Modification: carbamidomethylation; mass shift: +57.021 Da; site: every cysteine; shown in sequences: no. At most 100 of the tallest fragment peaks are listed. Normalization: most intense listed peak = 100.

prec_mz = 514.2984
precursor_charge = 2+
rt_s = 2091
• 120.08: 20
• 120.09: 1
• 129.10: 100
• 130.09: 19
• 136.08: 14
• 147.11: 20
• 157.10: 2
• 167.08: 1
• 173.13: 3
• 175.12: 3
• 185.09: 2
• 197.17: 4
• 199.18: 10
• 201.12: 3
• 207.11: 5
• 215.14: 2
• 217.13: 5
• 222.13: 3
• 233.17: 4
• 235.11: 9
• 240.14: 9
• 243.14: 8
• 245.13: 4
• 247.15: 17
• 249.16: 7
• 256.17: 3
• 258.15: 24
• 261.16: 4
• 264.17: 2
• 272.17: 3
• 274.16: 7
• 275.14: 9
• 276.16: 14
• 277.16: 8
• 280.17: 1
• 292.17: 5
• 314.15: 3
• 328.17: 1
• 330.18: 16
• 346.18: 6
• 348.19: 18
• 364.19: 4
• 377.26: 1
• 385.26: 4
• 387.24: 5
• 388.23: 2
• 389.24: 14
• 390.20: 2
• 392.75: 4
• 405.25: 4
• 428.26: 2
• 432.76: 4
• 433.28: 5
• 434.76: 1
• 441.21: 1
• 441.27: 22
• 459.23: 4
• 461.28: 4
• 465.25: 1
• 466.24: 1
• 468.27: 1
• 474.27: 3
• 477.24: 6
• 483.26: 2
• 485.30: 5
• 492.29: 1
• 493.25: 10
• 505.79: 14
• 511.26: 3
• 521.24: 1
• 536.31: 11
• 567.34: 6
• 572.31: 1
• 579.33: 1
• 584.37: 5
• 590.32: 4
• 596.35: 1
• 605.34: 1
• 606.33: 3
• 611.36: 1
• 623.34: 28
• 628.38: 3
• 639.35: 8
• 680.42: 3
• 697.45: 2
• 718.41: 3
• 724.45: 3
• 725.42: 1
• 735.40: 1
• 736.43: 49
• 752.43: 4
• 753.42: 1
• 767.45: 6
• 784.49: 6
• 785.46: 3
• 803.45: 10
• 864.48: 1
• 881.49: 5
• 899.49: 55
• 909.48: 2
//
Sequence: KYLSFLEK (secure)
Mods: none
Molecular formula: C50H78N10O13
Error: +7.1 ppm
Explained intensity: 73%
From protein: piRNA biogenesis protein EXD1 (EXD1, Q8NHP7)
Taxon: Homo sapiens
Measured neutral mass: 1026.582 Da
Labelled peaks:
immonium F: 120.08
y1-H2O+: 129.10
y1-NH3+: 130.09
immonium Y: 136.08
y1+: 147.11
LS-CO internal: 173.13
LS internal: 201.12
SF-CO internal: 207.11
LE-CO internal: 215.14
FL-CO internal: 233.17
SF internal: 235.11
LE internal: 243.14
YL-CO internal: 249.16
y2-H2O+: 258.15
FL internal: 261.16
a2+: 264.17
b2-H2O+: 274.16
b2-NH3+: 275.14
y2+: 276.16
YL internal: 277.16
b2+: 292.17
LSF-H2O internal: 330.18
YLS-H2O internal: 346.18
LSF internal: 348.19
YLS internal: 364.19
a3+: 377.26
b3-H2O+: 387.24
y3+: 389.24
FLE internal: 390.20
b3+: 405.25
LSFL internal: 461.28
b4-H2O+: 474.27
SFLE internal: 477.24
b4+: 492.29
p-NH3++: 505.79
YLSF internal: 511.26
y4+: 536.31
y5-H2O+: 605.34
a5+: 611.36
y5+: 623.34
b5+: 639.35
y6-H2O+: 718.41
y6+: 736.43
b6+: 752.43
b7+: 881.49
y7+: 899.49

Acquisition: Sample: Homo sapiens. The experiment used HCD for fragmentation.